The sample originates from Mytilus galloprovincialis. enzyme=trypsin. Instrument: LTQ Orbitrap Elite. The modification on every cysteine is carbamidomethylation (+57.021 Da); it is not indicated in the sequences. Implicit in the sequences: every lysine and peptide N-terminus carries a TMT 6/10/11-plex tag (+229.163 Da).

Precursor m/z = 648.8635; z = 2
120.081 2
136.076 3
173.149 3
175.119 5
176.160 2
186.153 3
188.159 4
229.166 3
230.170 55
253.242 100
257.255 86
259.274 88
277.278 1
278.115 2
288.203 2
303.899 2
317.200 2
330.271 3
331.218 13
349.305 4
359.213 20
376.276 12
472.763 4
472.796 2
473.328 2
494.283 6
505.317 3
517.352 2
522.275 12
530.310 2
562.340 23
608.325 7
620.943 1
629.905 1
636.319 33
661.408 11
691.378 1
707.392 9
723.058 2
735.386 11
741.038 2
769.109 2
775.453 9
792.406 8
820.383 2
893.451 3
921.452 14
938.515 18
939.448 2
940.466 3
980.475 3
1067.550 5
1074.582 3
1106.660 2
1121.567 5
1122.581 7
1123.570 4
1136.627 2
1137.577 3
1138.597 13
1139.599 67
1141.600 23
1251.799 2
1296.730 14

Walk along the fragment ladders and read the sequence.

A precursor at m/z 648.8635 with charge 2+ means a neutral mass of 1295.712 Da.

y ions read from the C-terminal end; the starting point is water plus a proton (19.018):
y1 376.276: +357.258 = K(+229.16)
y2 505.317: +129.041 = E
y3 562.340: +57.023 = G
y4 661.408: +99.068 = V
y5 775.453: +114.045 = N
y6 938.515: +163.062 = Y
From the last y ion up to MH+: 358.20 = E with the terminal +229.16

b series (read from the N-terminus; start 1.007, a proton):
b1 359.213: +358.206 = E with the terminal +229.16
b2 522.275: +163.062 = Y
b3 636.319: +114.044 = N
b4 735.386: +99.067 = V
b5 792.406: +57.020 = G
b6 921.452: +129.046 = E
What is left from the last b ion to MH+ less water: 357.26 = K(+229.16)

This spectrum was matched to EYNVGEK, which has a computed mass of 1295.713 Da.

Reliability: 99%
Fragment assignments: imm. Y at 136.076; tag ion at 230.170; a1 at 331.218; b1 at 359.213; y1 at 376.276; a2 at 494.283; y2 at 505.317; b2 at 522.275; y3 at 562.340; a3 at 608.325; b3 at 636.319; y4 at 661.408; a4 at 707.392; b4 at 735.386; y5 at 775.453; b5 at 792.406; a6 at 893.451; b6 at 921.452; y6 at 938.515